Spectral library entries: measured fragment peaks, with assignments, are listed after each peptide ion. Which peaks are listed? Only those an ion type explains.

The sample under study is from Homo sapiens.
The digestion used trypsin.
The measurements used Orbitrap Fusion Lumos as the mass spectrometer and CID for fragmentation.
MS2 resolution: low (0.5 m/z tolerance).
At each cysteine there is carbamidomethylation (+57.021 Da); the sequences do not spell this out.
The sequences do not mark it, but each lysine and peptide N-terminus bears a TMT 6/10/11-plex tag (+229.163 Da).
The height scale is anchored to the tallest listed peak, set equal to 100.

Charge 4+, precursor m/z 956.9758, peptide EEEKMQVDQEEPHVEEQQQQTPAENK
[
1511.03 | 9% (b21-H2O 2+)
1405.32 | 6% (b19 2+)
1277.58 | 9% (b17 2+)
1255.76 | 8% (y9-NH3)
1213.02 | 8% (b16 2+)
1144.78 | 8% (y8)
1112.84 | 12% (b24 3+)
1069.84 | 8% (b23 3+)
1052.18 | 13% (y16-H2O 2+)
1016.74 | 14% (y7)
1013.58 | 100% (b21 3+)
999.53 | 16% (y7-NH3)
979.91 | 58% (b20 3+)
939.20 | 20% (y14-H2O 2+)
937.27 | 86% (b19 3+)
917.45 | 46% (b11 2+)
894.56 | 39% (b18 3+)
889.70 | 11% (y6 isotope)
888.51 | 16% (y6)
851.89 | 21% (b17 3+)
809.34 | 15% (b16 3+)
787.54 | 86% (y5)
770.39 | 7% (y5-NH3)
766.29 | 10% (b15 3+)
724.34 | 13% (b8 2+)
619.33 | 11% (y3)
]
Est. probability: 0.99